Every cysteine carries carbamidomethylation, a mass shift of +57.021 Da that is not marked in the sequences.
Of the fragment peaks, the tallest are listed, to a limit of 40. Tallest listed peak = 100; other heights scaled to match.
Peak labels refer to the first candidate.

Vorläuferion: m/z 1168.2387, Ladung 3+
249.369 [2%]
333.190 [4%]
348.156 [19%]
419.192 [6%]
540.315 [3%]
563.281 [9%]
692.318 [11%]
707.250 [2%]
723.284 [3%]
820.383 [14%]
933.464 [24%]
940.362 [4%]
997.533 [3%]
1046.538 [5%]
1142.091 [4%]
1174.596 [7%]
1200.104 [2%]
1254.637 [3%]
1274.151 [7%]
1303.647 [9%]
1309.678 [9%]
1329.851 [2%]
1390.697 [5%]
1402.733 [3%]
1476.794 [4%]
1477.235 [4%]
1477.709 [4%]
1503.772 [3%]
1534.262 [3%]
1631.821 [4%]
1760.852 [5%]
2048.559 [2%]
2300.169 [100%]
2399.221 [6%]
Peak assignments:
y3	333.190
y5	563.281
y6	692.318
y7	820.383
y8	933.464
y9	1046.538
y10	1174.596
y11	1303.647
y12	1402.733
y13	1503.772
y14	1631.821
y15	1760.852
y21	2300.169
y22	2399.221
y22²⁺	1200.104
y25²⁺	1390.697
b7	723.284
y21-NH3²⁺	1142.091
b3-H2O	348.156
b4-H2O	419.192
b9-NH3	940.362
PLGGSK internal	540.315
Peptide candidates: {"YTTANGDYAFVPLGGSKEQTVEQILQETETGR": 0.90}
PTMs: none | Chemical formula: C152H236N40O55 | Calculated monoisotopic mass: 3501.6900 Da | Share of listed intensity explained: 85% | Bonds covered: 15 of 31 | Taxon: Nitrososphaera viennensis | Measured neutral mass: 3501.694 Da | Residues the ladder does not order: Y1-D7, Y8-F10, P12-K17, T28-E29, T30-R32

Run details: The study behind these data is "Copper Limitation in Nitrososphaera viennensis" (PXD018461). Sample: Nitrososphaera viennensis EN76. Recorded for this sample: strain: EN76; material: cells; treatment: copper limitation (TETA chelator); time: 13 days; extract: TRIzol protein extract. Cleaved with trypsin. Acquired on Q Exactive Plus. Fragment m/z values are singly charged equivalents where a charge could be assigned, and as recorded otherwise.